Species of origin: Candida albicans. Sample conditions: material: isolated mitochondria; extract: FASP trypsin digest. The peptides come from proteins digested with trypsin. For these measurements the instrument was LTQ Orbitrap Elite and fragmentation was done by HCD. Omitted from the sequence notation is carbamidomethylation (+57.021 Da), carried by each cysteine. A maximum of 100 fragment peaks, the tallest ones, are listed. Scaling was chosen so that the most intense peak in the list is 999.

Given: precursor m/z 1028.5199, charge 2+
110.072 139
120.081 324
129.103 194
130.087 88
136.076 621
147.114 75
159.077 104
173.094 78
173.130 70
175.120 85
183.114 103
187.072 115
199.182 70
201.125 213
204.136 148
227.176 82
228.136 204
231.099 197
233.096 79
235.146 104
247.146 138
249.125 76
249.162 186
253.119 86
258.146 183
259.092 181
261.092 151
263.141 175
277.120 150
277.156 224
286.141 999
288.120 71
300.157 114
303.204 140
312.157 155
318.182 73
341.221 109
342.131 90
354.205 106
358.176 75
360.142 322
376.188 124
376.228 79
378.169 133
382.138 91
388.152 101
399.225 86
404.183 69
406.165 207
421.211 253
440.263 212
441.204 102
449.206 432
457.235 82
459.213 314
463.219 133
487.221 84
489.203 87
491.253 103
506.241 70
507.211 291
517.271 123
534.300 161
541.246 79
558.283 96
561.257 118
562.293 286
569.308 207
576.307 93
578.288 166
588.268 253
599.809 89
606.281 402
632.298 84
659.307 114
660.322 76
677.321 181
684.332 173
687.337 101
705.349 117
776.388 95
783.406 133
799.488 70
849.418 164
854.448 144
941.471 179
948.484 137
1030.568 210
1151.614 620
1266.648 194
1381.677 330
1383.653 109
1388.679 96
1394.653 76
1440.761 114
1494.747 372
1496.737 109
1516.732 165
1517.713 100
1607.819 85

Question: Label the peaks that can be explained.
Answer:
ion	m/z
immonium H	110.072
y1-H2O	129.103
y1-NH3	130.087
immonium Y	136.076
y1	147.114
a2	159.077
b2	187.072
y2	204.136
a3	258.146
b3	286.141
y3	303.204
internal VYL	376.228
internal DVY	378.169
internal DEH	382.138
a4	421.211
y4	440.263
internal LDDP	441.204
b4	449.206
internal LLDD	457.235
internal DVYL	491.253
b5	562.293
y5	569.308
y11++	576.307
y6	684.332
y7	783.406
y8	854.448
y9	941.471
y11	1151.614
y12	1266.648
y13	1381.677
y14	1494.747
y15	1607.819

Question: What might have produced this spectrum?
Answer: ADVYLLDDPLSAVDEHVGK (secure)